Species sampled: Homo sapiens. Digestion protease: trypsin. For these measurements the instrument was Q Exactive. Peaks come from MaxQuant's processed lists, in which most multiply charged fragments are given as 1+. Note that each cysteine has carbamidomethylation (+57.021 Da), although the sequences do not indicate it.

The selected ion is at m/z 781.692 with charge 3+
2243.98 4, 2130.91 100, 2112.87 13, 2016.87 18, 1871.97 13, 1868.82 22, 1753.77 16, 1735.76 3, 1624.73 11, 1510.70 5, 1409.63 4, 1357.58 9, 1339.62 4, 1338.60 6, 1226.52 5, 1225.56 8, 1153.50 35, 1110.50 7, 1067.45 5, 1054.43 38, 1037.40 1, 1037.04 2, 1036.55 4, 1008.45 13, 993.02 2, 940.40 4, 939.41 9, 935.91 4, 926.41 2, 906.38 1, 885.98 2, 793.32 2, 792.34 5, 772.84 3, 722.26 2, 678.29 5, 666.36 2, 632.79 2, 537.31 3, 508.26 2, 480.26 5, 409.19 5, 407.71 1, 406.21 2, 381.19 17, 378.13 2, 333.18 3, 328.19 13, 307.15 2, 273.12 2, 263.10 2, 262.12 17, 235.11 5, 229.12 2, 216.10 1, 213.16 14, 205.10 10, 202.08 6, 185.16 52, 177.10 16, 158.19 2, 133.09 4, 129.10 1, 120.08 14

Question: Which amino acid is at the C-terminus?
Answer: Lysine, K.

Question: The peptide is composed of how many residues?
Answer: Length: 20 residues.

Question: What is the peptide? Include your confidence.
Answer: VIDFDENTALDDAEEESFRK
Match probability: 99%

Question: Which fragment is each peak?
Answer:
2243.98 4 [y19], 2130.91 100 [y18], 2112.87 13 [y18-18], 2016.87 18 [?], 1871.97 13 [?], 1868.82 22 [y16], 1753.77 16 [y15], 1735.76 3 [y15-18], 1624.73 11 [y14], 1510.70 5 [y13], 1409.63 4 [y12], 1357.58 9 [?], 1339.62 4 [?], 1338.60 6 [y11], 1226.52 5 [?], 1225.56 8 [?], 1153.50 35 [?], 1110.50 7 [y9], 1067.45 5 [?], 1054.43 38 [?], 1037.40 1 [?], 1037.04 2 [?], 1036.55 4 [?], 1008.45 13 [y17(2+)], 993.02 2 [?], 940.40 4 [?], 939.41 9 [?], 935.91 4 [?], 926.41 2 [y16-17(2+)], 906.38 1 [?], 885.98 2 [?], 793.32 2 [?], 792.34 5 [?], 772.84 3 [?], 722.26 2 [?], 678.29 5 [?], 666.36 2 [y5], 632.79 2 [?], 537.31 3 [y4], 508.26 2 [?], 480.26 5 [?], 409.19 5 [?], 407.71 1 [?], 406.21 2 [?], 381.19 17 [?], 378.13 2 [internal-DFD], 333.18 3 [?], 328.19 13 [b3], 307.15 2 [?], 273.12 2 [?], 263.10 2 [internal-DF], 262.12 17 [?], 235.11 5 [internal-SF], 229.12 2 [internal-ID], 216.10 1 [internal-NT], 213.16 14 [b2], 205.10 10 [?], 202.08 6 [?], 185.16 52 [a2], 177.10 16 [?], 158.19 2 [?], 133.09 4 [?], 129.10 1 [y1-18], 120.08 14 [F immonium]